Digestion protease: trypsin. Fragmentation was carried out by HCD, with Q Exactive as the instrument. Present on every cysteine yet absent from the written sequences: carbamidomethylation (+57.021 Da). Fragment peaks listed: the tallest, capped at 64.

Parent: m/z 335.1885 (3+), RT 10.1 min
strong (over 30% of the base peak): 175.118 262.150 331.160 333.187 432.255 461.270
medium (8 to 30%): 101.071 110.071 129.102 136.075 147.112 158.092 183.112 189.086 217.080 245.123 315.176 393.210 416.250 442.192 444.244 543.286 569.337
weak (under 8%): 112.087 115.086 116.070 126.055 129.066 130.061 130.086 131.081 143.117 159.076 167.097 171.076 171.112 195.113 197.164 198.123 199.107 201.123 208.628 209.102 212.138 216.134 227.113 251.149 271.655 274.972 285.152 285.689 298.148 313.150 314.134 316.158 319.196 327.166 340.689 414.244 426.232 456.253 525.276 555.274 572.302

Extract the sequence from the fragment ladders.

The precursor m/z of 335.1885 at charge 3+ translates to a neutral mass of 1002.544 Da.

y-ion series, C-terminus onward, starting at 19.018 (water plus a proton):
y1 175.118: +156.100 = R
y2 262.150: +87.032 = S
y3 333.187: +71.037 = A
y4 432.255: +99.068 = V
From the last y ion to the whole peptide (MH+): 571.30 = a gap of unknown composition

b-ion ladder, read starting at the N-terminus, from a single proton (1.007):
b2 216.134: +215.127 = tentatively K + S, order unknown
b3 331.160: +115.026 = D
b4 444.244: +113.084 = L/I
b5 572.302: +128.058 = Q

Reading, N- to C-terminus: <215.127>DLQVASR (unresolved stretches are given as masses). Each L may be isoleucine.

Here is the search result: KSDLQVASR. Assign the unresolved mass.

KS weighs 215.127, for the gap of 215.127.
The peptide's calculated mass is 1002.546 Da.

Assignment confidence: 99%
Marked peaks: 101.071 immonium Q; 112.087 immonium R-NH3; 131.081 internal AS-CO; 143.117 internal VA-CO; 158.092 y1-NH3; 159.076 internal AS; 167.097 y3(2+); 171.112 internal VA; 175.118 y1; 198.123 b2-H2O; 199.107 b2-NH3; 216.134 b2; 245.123 y2-NH3; 262.150 y2; 271.655 y5-H2O(2+); 313.150 b3-H2O; 314.134 b3-NH3; 315.176 y3-H2O; 316.158 y3-NH3; 331.160 b3; 333.187 y3; 414.244 y4-H2O; 416.250 a4; 426.232 b4-H2O; 432.255 y4; 444.244 b4; 543.286 y5-NH3; 555.274 b5-NH3; 572.302 b5